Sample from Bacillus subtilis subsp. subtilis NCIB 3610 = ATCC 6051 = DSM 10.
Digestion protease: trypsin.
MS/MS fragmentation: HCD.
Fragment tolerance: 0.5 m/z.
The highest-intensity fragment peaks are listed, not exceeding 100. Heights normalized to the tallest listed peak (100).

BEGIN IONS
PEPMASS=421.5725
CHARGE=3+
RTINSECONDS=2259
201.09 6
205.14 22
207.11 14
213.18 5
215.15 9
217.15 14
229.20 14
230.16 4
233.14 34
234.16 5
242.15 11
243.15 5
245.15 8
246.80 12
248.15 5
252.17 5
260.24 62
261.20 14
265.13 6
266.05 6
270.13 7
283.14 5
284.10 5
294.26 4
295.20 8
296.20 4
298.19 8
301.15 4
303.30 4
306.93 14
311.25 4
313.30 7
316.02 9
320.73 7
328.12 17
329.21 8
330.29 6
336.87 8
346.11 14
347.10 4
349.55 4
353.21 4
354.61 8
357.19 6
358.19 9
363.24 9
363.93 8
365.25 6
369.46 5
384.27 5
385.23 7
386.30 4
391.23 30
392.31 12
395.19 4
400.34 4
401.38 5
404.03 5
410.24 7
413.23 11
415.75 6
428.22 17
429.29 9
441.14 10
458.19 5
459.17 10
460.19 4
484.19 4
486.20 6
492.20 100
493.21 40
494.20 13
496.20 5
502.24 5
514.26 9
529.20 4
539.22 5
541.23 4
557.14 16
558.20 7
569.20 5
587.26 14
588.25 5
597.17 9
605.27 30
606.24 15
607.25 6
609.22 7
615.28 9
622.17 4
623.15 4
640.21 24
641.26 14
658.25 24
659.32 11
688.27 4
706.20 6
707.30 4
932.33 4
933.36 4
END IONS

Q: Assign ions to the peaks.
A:
y2-H2O: 242.15
y4^2: 246.80
y2: 260.24
y3: 391.23
b4: 428.22
y4: 492.20
y4 13C: 493.21
b5: 557.14
b5 13C: 558.20
y5-H2O or y10-H2O^2: 587.26
y5: 605.27
y5 13C: 606.24
b6-H2O: 640.21
b6: 658.25
b6 13C: 659.32

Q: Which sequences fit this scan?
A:
#1 AKLDETLTMLK | 99%